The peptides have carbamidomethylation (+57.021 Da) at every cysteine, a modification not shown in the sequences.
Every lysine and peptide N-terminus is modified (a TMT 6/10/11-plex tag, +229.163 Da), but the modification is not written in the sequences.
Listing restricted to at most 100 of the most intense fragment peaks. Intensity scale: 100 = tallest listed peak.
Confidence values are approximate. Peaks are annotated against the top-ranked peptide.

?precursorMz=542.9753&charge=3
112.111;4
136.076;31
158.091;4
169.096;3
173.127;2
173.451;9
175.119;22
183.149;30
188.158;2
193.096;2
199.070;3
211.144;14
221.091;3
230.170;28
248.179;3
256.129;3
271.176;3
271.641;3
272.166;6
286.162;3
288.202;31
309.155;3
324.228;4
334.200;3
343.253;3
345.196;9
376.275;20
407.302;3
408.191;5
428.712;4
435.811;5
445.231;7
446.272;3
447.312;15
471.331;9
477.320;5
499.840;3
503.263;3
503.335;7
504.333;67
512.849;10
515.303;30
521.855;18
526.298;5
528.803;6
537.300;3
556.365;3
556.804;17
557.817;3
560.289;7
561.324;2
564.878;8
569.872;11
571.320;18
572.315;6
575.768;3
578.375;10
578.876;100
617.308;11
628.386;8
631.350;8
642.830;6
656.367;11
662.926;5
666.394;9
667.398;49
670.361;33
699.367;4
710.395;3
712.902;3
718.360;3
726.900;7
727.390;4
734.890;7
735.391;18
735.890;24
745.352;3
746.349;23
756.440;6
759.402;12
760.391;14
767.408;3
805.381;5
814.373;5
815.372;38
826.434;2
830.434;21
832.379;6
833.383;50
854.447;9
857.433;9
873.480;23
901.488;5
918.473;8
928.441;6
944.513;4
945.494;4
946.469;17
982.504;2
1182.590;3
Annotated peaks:
mz,ion
175.12,y_1 +R
288.20,y_2 +I
571.32,y_5 +PGE
286.16,y_5^2
642.83,y_12^2
343.25,b_1 +L
515.30,b_3 +GD
628.39,b_4 +L
756.44,b_5 +Q
528.80,b_8^2 +SGR
670.36,b_11^2 +PGE
726.90,b_12^2 +I
158.09,y_1-NH3
271.18,y_2-NH3
710.40,y_6-NH3
767.41,y_7-NH3
854.45,y_8-NH3
982.50,y_9-NH3
537.30,precursor-NH3^3
230.17,whole tag
Proposed peptide: LGDLQSGRPGEIR
Conf.: firm, 99%
Calculated mass: 1625.9052 Da | Mass error: -0.7 ppm | Explained intensity: 20% | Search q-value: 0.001 | Residues whose order the peaks leave open: G2-D3, S6-R8, P9-E11

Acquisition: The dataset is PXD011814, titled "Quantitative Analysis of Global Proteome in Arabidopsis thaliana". Species of origin: Arabidopsis thaliana. The sample: material: seedling. Digestion: trypsin. Run on Q Exactive, fragmented with HCD.